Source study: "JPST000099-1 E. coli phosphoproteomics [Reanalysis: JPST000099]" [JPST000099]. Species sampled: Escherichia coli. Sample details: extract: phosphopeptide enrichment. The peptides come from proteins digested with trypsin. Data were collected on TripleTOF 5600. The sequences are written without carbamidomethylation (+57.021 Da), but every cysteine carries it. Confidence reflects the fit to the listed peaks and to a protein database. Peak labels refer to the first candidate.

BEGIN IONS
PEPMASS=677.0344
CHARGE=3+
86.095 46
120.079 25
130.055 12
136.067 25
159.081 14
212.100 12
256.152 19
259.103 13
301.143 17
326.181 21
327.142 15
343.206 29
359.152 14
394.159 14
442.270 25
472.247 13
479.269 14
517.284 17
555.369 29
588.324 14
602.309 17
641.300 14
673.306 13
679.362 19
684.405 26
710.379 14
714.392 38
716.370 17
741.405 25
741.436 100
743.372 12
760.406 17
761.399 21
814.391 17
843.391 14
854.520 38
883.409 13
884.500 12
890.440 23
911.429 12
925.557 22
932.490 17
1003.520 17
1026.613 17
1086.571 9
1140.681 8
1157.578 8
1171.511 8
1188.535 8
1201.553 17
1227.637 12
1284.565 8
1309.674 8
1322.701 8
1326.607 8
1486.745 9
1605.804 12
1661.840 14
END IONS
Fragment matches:
343.206	y3
555.369	y5
684.405	y6
741.436	y7
854.520	y8
925.557	y9
1026.613	y10
761.399	b8
890.440	b9
1003.520	b10
326.181	y3-NH3
884.500	y17-H2O²⁺
743.372	b8-H2O
1086.571	b11-H2O
1157.578	b12-H2O
86.095	immonium L/I
120.079	immonium F
First choice: ATAAEFGIELTAIGELVPAR
Chance of being right: 0.90
Close rivals: none
Molecular formula: C91H149N23O29
Monoisotopic mass: 2028.0892 Da
Matched intensity: 43%
Cleavages seen: 9 of 19
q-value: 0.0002
Protein: Selenide, water dikinase (selD, P66794)
Taxon: Escherichia coli